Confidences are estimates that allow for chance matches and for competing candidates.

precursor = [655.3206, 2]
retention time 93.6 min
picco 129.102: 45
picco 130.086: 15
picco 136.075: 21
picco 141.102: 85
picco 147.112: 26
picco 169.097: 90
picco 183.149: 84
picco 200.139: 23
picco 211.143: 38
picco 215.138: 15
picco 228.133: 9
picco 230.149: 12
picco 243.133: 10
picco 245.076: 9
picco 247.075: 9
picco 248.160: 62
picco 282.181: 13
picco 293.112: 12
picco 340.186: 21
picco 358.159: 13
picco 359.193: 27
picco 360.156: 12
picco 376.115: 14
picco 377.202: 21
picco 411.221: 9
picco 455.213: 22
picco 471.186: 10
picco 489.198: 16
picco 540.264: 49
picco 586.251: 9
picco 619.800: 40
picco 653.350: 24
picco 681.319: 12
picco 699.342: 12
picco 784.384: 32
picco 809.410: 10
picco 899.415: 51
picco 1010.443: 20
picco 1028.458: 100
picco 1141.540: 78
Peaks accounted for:
| m/z | ion |
|---|---|
| 1028.458 | y8 |
| 169.097 | b2 |
| 141.102 | a2 |
| 183.149 | int PL-CO |
| 1141.540 | y9 |
| 248.160 | y2 |
| 899.415 | y7 |
| 540.264 | y4 |
| 129.102 | y1-H2O |
| 619.800 | y10^2 |
| 211.143 | int PL |
| 784.384 | y6 |
| 359.193 | y3-H2O |
| 147.112 | y1 |
| 653.350 | y5 |
| 455.213 | int PLED |
| 377.202 | y3 |
| 340.186 | int PLE |
| 136.075 | imm Y |
| 1010.443 | y8-H2O |
| 489.198 | int LEDM |
| 130.086 | y1-NH3 |
| 215.138 | int LE-CO |
| 376.115 | int EDM |
| 282.181 | b3 |
| 358.159 | int LED |
| 293.112 | int YE |
| 360.156 | int DML |
| 230.149 | y2-H2O |
| 243.133 | int LE |
| 411.221 | b4 |
| 245.076 | int ED |
| 247.075 | int DM |
| 586.251 | int PLEDM |
Best hit: APLEDMLYETK (confidence 0.99)
Modifications: none
Calculated mass: 1308.6272 Da
Precursor mass error: -0.4 ppm
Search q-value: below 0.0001
Measured neutral mass: 1308.627 Da

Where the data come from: Sample organism: Mytilus edulis. Recorded for this sample: material: digestive gland mitochondria; extract: phosphoprotein enrichment; treatment: hypoxia-reoxygenation (10 min anoxia, 15 min reoxygenation). The peptides result from digestion with trypsin. Analysis was carried out on Q Exactive.